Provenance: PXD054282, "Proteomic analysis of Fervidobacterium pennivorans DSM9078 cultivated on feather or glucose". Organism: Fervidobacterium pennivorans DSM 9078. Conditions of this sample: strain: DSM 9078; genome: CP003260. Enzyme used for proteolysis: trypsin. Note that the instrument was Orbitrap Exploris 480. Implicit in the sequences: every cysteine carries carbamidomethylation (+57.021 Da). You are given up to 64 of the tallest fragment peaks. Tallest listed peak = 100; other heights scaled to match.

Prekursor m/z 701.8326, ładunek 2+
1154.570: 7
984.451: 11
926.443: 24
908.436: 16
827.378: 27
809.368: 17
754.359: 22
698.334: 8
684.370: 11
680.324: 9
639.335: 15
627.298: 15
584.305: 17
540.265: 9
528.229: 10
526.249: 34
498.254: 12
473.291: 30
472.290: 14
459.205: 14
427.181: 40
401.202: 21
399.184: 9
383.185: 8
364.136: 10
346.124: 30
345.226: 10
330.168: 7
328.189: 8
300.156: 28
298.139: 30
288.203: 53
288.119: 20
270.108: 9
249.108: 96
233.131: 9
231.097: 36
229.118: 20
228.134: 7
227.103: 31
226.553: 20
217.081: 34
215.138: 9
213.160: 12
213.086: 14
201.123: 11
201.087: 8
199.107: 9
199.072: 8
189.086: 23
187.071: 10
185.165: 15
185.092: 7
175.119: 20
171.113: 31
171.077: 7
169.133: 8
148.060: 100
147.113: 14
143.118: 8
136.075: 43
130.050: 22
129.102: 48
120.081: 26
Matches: {"LGETPEAEVLDTE": "confident, 99%"}
Mods: none
Calculated monoisotopic mass: 1401.6511 Da
Precursor error: -0.3 ppm
Cleavages seen: 11 of 12
Termini: one end was not made by the enzyme
Order taken from the database: L1-G2
Assignments:
  148.060 y1
  249.108 y2
  364.136 y3
  171.113 b2
  300.156 b3
  401.202 b4
  498.254 b5
  627.298 b6
  698.334 b7
  827.378 b8
  926.443 b9
  130.050 y1-H2O
  231.097 y2-H2O
  346.124 y3-H2O
  459.205 y4-H2O
  984.451 y9-H2O
  680.324 b7-H2O
  809.368 b8-H2O
  908.436 b9-H2O
  143.118 a2
  185.165 internal VL-CO
  187.071 internal GE
  189.086 internal DT-CO
  199.072 internal DT-H2O
  199.107 internal TP
  201.087 internal EA
  201.123 internal EV-CO
  213.160 internal VL
  217.081 internal DT
  227.103 internal PE
  229.118 internal EV
  270.108 internal GET-H2O
  288.119 internal GET
  298.139 internal PEA
  328.189 internal VLD
  330.168 internal LDT
  399.184 internal TPEA
  427.181 internal PEAE
  526.249 internal PEAEV
  639.335 internal PEAEVL